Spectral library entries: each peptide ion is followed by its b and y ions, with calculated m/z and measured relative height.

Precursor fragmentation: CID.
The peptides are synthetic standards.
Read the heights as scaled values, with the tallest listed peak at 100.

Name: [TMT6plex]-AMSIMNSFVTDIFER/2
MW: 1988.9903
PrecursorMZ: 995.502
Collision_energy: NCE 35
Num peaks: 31
301.207 9 b(1)
304.162 1 y(2)
432.248 21 b(2)
451.230 8 y(3)
519.280 35 b(3)
564.314 95 y(4)
614.304 13 y(10)^2
632.364 34 b(4)
679.341 10 y(5)
679.824 2 y(11)^2
763.404 32 b(5)
779.882 2 y(13)^2
780.389 19 y(6)
845.402 3 y(14)^2
877.447 25 b(6)
879.457 15 y(7)
964.479 30 b(7)
1026.526 15 y(8)
1111.548 21 b(8)
1113.557 22 y(9)
1210.616 31 b(9)
1227.600 37 y(10)
1311.664 9 b(10)
1358.641 67 y(11)
1426.691 100 b(11)
1471.725 17 y(12)
1539.775 17 b(12)
1558.757 33 y(13)
1686.843 4 b(13)
1689.797 32 y(14)
1815.886 19 b(14)

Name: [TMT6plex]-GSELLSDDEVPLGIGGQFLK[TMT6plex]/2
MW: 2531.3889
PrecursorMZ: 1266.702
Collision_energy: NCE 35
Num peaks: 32
374.224 2 b(2)
376.276 9 y(1)
489.360 10 y(2)
503.266 18 b(3)
616.350 23 b(4)
636.428 15 y(3)
729.434 27 b(5)
764.487 4 y(4)
816.466 11 b(6)
821.508 10 y(5)
858.972 2 y(14)^2
878.530 58 y(6)
931.493 61 b(7)
991.614 13 y(7)
1046.520 71 b(8)
1048.635 49 y(8)
1161.719 6 y(9)
1175.563 100 b(9)
1274.631 45 b(10)
1357.840 23 y(11)
1371.684 5 b(11)
1484.768 20 b(12)
1486.883 40 y(12)
1541.790 10 b(13)
1601.910 45 y(13)
1654.874 27 b(14)
1711.895 5 b(15)
1716.937 11 y(14)
1768.917 2 b(16)
1803.969 20 y(15)
1896.975 5 b(17)
1917.053 6 y(16)

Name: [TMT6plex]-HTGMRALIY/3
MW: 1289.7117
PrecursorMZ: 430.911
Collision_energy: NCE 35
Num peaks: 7
182.081 13 y(1)
295.165 3 y(2)
367.229 1 b(1)
406.724 2 b(5)^2
442.242 5 b(6)^2
498.784 29 b(7)^2
555.326 100 b(8)^2

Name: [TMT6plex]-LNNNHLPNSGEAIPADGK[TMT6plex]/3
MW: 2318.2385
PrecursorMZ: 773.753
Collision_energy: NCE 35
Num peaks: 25
358.711 2 y(5)^2
411.725 5 b(5)^2
433.297 10 y(2)
468.267 5 b(6)^2
548.324 2 y(3)
573.815 3 b(8)^2
617.331 2 b(9)^2
619.361 2 y(4)
645.841 2 b(10)^2
685.383 3 b(4)
692.867 14 y(12)^2
710.363 16 b(11)^2
716.414 90 y(5)
745.881 64 b(12)^2
749.409 4 y(13)^2
802.423 100 b(13)^2
822.442 6 b(5)
829.498 5 y(6)
886.468 2 b(15)^2
900.535 4 y(7)
935.526 28 b(6)
943.982 7 b(16)^2
1029.578 1 y(8)
1086.599 1 y(9)
1384.727 4 y(12)

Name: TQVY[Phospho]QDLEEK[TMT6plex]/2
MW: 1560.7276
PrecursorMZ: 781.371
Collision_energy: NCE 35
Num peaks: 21
230.114 19 b(2)
329.182 19 b(3)
376.276 98 y(1)
431.740 1 y(5)^2
495.769 2 y(6)^2
505.318 100 y(2)
572.212 38 b(4)
617.284 8 y(7)^2
634.361 80 y(3)
666.818 66 y(8)^2
700.270 36 b(5)
730.847 16 y(9)^2
747.445 55 y(4)
815.297 23 b(6)
862.472 63 y(5)
928.381 25 b(7)
990.531 44 y(6)
1057.424 31 b(8)
1186.466 34 b(9)
1233.560 58 y(7)
1332.629 32 y(8)

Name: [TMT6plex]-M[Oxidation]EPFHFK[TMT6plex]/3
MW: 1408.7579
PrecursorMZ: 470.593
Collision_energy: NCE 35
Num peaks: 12
330.705 51 y(3)^2
376.276 35 y(1)
377.206 5 b(1)
404.239 2 y(4)^2
444.218 59 b(5)^2
452.766 27 y(5)^2
506.248 22 b(2)
517.752 8 b(6)^2
523.344 100 y(2)
603.301 3 b(3)
660.403 12 y(3)
750.369 40 b(4)

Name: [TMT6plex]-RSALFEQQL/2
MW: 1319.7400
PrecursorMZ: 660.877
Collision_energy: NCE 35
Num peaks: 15
260.160 2 y(2)
386.271 3 b(1)
388.219 3 y(3)
402.750 4 b(5)^2
467.271 17 b(6)^2
473.303 1 b(2)
517.262 9 y(4)
531.301 15 b(7)^2
544.340 4 b(3)
595.330 100 b(8)^2
777.414 2 y(6)
804.493 8 b(5)
933.536 17 b(6)
935.483 3 y(8)
1061.594 14 b(7)